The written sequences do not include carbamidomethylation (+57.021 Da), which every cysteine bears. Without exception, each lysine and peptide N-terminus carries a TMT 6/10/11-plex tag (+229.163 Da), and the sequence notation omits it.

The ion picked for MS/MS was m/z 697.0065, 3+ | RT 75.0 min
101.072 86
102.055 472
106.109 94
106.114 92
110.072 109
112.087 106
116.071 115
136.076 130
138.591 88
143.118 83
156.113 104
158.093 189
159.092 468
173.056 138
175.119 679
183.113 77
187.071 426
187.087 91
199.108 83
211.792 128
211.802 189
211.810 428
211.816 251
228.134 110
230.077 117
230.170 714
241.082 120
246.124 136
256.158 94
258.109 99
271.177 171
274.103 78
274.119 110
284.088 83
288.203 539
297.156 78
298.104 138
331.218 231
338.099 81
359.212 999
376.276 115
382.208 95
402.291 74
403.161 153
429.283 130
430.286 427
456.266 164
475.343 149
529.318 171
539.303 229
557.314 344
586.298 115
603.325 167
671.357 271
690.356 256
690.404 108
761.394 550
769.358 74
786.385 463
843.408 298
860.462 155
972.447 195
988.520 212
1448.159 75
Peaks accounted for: y1+ +R (175.12); y2+ +L (288.20); y4+ +WE (603.33); y5+ +S (690.36); y6+ +A (761.39); y7+ +V (860.46); y9+ +GA (988.52); b1+ +E (359.21); b2+ +P (456.27); b3+ +T (557.31); b4+ +N (671.36); b5+ +D (786.39); b6+ +G (843.41); b7+ +E (972.45); y1-NH3+ (158.09); y2-NH3+ (271.18); y4-NH3+ (586.30); b3-H2O+ (539.30); b5-NH3+ (769.36); a1+ (331.22); a3+ (529.32); internal DG (173.06); internal GE (187.07); internal PT (199.11); internal GAV (228.13); internal ND (230.08); internal SW-CO (246.12); internal EGA (258.11); internal SW (274.12); internal SWE (403.16); imm(E) (102.06); imm(R-NH3) (112.09); imm(W) (159.09); tag ion (230.17)
Top candidate: EPTNDGEEGAVASWELR
Estimated confidence: very strong
Alternatives: none
Elemental formula: C86[13C]4H138N23[15N]O33
Theoretical neutral mass: 2087.9963 Da
Mass error: +0.7 ppm
Cleavages seen: 14 of 16
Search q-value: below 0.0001
Stretches of unproven order: G9-A10, W14-E15

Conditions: The sample comes from Drosophila melanogaster. The sample: material: whole embryos; time: 3-5 h after egg laying (post-MZT); extract: iPOND streptavidin pull-down of EdU-labelled nascent chromatin; multiplexed conditions: EdU pulse and thymidine chase replicates. Digestion was done with trypsin. Fragmentation was done with HCD.